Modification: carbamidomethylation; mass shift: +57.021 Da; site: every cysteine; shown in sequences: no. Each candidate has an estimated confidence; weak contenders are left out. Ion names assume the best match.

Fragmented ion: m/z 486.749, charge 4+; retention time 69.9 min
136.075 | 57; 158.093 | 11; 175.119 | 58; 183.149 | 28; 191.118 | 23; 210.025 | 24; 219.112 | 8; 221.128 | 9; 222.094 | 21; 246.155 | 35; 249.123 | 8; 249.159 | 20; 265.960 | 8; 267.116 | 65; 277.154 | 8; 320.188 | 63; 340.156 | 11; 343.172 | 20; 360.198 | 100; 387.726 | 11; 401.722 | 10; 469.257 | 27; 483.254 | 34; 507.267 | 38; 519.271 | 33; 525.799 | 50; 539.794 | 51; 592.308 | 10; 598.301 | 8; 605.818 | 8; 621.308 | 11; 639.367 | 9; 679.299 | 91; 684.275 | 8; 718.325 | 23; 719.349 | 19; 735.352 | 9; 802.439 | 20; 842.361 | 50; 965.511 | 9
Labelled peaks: 136.075 -> imm(Y), 158.093 -> y1-NH3, 175.119 -> y1, 246.155 -> y2, 249.159 -> internal IY-CO, 277.154 -> internal IY, 343.172 -> y3-NH3, 360.198 -> y3, 401.722 -> b6 2+, 483.254 -> b7 2+, 507.267 -> y4, 539.794 -> b8 2+, 621.308 -> y5, 718.325 -> y6-NH3, 735.352 -> y6, 802.439 -> b6
Best hit: FCRKPIYLMNNFNAR - very strong
Chemical formula: C87H134N26O21S2
Explained intensity: 46%
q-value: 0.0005
Protein: Keratin, type I cytoskeletal 39 (KRT39, Q6A163)
Residues: 65-79
Taxon: Homo sapiens
Order not shown by the fragments: F1-I6

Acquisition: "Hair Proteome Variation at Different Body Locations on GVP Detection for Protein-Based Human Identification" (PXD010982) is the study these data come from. Sample organism: Homo sapiens. Recorded for this sample: material: hair. The proteins underwent trypsin digestion. Peptides were fragmented with HCD and the spectra were recorded on Q Exactive.